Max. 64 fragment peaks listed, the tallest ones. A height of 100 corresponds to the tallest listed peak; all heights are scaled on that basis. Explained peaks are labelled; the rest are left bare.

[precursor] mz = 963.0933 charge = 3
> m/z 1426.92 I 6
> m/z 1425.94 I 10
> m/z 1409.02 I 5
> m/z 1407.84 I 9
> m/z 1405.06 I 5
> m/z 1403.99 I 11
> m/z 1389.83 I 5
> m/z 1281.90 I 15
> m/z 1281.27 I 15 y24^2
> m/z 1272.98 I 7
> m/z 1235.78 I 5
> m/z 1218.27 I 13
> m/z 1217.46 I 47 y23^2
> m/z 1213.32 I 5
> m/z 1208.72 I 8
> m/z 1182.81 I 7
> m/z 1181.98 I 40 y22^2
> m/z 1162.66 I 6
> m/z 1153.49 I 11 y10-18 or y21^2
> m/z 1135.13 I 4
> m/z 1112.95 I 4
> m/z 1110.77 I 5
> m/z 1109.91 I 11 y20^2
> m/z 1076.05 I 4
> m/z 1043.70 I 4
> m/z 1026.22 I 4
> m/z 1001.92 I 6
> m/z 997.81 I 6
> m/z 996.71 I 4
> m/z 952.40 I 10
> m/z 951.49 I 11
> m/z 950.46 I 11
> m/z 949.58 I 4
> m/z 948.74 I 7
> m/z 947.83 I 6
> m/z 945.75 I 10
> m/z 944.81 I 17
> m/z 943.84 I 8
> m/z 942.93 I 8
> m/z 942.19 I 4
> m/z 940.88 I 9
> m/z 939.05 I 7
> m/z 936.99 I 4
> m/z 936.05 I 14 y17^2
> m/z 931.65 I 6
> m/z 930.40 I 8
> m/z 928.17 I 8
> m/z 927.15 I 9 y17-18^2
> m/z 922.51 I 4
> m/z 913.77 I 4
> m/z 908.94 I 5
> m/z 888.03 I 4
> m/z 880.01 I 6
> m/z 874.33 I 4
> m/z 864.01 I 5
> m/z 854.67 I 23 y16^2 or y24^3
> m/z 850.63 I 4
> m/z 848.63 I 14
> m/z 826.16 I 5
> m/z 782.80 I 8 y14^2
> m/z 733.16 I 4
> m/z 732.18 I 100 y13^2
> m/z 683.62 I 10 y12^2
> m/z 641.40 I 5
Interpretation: YYQAGSSEMYGSTPPPQDEATAFHPR (almost certain)
Modifications: none
Elemental formula: C127H179N33O43S
Monoisotopic mass: 2886.2555 Da
Matched intensity: 44%
Bonds covered: 8 of 25
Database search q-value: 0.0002
Order taken from the database: G5-S6, S7-M9, Y10-S12, P15-R26

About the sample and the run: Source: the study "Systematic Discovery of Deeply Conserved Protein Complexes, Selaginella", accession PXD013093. The sample material stems from Selaginella moellendorffii. The sample: run type: fraction series; material: green tissue; extract: native protein extract, size exclusion chromatography; fraction: SEC fraction 23. Proteins were proteolysed with trypsin. Spectra were acquired on Orbitrap Fusion Lumos. Expect fragment mass errors of up to 0.5 m/z.